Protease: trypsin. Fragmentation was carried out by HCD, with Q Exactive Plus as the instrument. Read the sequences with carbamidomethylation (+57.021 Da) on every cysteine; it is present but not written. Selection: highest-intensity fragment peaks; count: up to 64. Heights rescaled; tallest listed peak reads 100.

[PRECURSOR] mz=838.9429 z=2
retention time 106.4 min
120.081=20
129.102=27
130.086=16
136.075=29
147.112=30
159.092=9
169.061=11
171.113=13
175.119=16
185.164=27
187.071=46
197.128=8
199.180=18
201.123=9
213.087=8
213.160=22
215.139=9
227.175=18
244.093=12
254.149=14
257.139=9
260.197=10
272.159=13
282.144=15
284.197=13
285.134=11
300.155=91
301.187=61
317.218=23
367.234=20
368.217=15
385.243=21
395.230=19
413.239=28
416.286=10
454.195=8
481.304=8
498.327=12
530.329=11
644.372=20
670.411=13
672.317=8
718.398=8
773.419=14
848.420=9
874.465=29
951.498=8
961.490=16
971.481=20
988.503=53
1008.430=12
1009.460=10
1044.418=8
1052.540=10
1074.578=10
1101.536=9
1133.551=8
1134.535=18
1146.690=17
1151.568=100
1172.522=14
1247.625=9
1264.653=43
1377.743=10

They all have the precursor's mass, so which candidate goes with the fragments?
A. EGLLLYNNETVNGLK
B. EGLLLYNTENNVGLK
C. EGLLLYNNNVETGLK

Candidate B, EGLLLYNTENNVGLK.

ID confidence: confident, 99%
Peak labels: 129.102 is y1-H2O | 130.086 is y1-NH3 | 136.075 is Y immonium | 147.112 is y1 | 169.061 is b2-H2O | 171.113 is GL internal | 187.071 is b2 | 199.180 is LL-CO internal | 227.175 is LL internal | 244.093 is EN internal | 260.197 is y2 | 272.159 is a3 | 282.144 is b3-H2O | 284.197 is GLL internal | 300.155 is b3 | 317.218 is y3 | 385.243 is a4 | 395.230 is b4-H2O | 413.239 is b4 | 416.286 is y4 | 530.329 is y5 | 644.372 is y6 | 773.419 is y7 | 874.465 is y8 | 971.481 is y9-NH3 | 988.503 is y9 | 1133.551 is y10-H2O | 1134.535 is y10-NH3 | 1151.568 is y10 | 1247.625 is y11-NH3 | 1264.653 is y11 | 1377.743 is y12